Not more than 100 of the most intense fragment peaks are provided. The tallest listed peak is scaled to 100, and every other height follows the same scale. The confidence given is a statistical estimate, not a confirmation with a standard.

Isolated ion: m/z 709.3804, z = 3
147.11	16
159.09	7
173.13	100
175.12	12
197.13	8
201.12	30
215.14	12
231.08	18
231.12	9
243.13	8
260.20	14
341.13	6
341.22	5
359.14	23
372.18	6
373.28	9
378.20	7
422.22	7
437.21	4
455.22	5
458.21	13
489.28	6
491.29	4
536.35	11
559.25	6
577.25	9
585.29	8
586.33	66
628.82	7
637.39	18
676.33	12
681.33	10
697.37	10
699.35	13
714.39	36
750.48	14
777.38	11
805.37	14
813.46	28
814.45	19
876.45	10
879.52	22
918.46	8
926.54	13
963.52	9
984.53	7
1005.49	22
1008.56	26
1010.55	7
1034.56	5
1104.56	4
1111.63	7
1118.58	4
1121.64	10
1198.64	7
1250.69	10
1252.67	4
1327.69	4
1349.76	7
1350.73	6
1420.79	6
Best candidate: SLFDDKAVEIEELTYIIK
Reliability: 0.99
Modifications: none
Formula: C98H156N20O32
Calculated monoisotopic mass: 2125.1195 Da
Precursor error: -0.0 ppm
Share of listed intensity explained: 46%
Bond coverage: 13 of 17
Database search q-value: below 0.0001
Precursor neutral mass: 2125.119 Da
Order not fixed by the main ion series: S1-L2, F3-K6
Fragment assignments: 173.13 a2+ | 201.12 b2+ | 1008.56 y8+ | 1005.49 b9+ | 879.52 y7+ | 637.39 y5+ | 147.11 y1+ | 260.20 y2+ | 750.48 y6+ | 215.14 internal-LT | 536.35 y4+ | 777.38 b7+ | 876.45 b8+ | 1250.69 y10+ | 373.28 y3+ | 243.13 internal-EI | 197.13 internal-LT-H2O | 378.20 internal-LTY | 1349.76 y11+ | 1420.79 y12+ | 372.18 internal-EIE | 1118.58 b10+ | 491.29 internal-LTYI

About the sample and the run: This sample is of Mus musculus origin. Sample details: material: nuclear extract; extract: GFP-trap immunoprecipitate. Proteolysis: trypsin. The measurements used Q Exactive HF-X as the mass spectrometer and HCD for fragmentation.